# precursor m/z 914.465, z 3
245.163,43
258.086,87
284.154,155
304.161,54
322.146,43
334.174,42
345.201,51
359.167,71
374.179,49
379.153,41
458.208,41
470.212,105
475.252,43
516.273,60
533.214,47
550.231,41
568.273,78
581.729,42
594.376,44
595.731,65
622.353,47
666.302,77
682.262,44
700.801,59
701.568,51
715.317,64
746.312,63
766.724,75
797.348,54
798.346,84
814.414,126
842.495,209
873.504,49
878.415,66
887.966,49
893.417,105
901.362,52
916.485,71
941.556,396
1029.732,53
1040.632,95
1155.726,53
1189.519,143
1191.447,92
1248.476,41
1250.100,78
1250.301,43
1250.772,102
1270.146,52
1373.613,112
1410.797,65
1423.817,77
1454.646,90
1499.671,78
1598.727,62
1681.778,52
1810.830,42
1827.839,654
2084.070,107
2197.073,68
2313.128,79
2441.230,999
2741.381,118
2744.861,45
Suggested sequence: TTVPC(+57.02)VTHAGFC(+57.02)C(+57.02)PLVVTMRPIPK - 0.90
Elemental formula: C120H197N33O32S4
Bonds covered: 8 of 23
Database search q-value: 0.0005
From protein: D-glutamate cyclase, mitochondrial (DGLUCY, Q7Z3D6)
Order not fixed by the main ion series: V3-V6, T7-A9, G10-C12, P14-L15, T18-K24
Peak labels:
  458.208 internal TVPC(+57.02)
  666.302 b12^2
  746.312 b13^2
  842.495 y7
  878.415 b8-H2O
  887.966 y15^2
  941.556 y8
  1040.632 y9
  1250.772 y11
  1270.146 y22^2
  1410.797 y12
  2084.070 y18
  2741.381 precursor

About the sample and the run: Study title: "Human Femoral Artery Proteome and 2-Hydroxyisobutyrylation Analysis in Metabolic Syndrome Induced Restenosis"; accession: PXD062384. The biological material was derived from Homo sapiens. The study examines how metabolic syndrome relates to restenosis after stenting in peripheral arterial disease, profiling the proteome and lysine 2-hydroxyisobutyrylation (Khib) in human femoral artery tissue. Whole-proteome and Khib-modified peptide analyses were performed on restenotic vessels from patients with and without metabolic syndrome. Protein cleavage by trypsin. Instrument = timsTOF Pro. The peak lists were processed by MaxQuant, which moves fragments of known charge to their 1+ m/z.